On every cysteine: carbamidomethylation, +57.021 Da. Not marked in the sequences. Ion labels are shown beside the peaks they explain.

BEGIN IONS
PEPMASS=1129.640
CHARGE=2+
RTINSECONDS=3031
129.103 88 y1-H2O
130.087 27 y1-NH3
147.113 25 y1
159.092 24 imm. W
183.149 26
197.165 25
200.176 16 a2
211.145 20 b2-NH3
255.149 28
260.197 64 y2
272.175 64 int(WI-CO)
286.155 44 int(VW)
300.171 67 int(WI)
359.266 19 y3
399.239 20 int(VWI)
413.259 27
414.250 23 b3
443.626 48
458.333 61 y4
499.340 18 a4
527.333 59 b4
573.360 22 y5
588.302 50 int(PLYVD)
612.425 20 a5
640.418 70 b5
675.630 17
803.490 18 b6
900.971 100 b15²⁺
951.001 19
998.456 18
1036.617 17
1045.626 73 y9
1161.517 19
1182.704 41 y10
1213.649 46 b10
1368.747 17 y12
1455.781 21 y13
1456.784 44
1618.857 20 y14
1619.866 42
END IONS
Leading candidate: KVWIIYSADHPLYVDVVLK 99%
Modified residues: none
Molecular formula: C110H168N24O27
Intensity explained: 78%
Bond coverage: 12 of 18
Organism: Homo sapiens
Precursor neutral mass: 2257.265 Da
Order taken from the database: K1-W3, A8-D9, P11-V14

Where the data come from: Organism(s): Homo sapiens. For digestion, trypsin was used. Fragment ions were generated by HCD.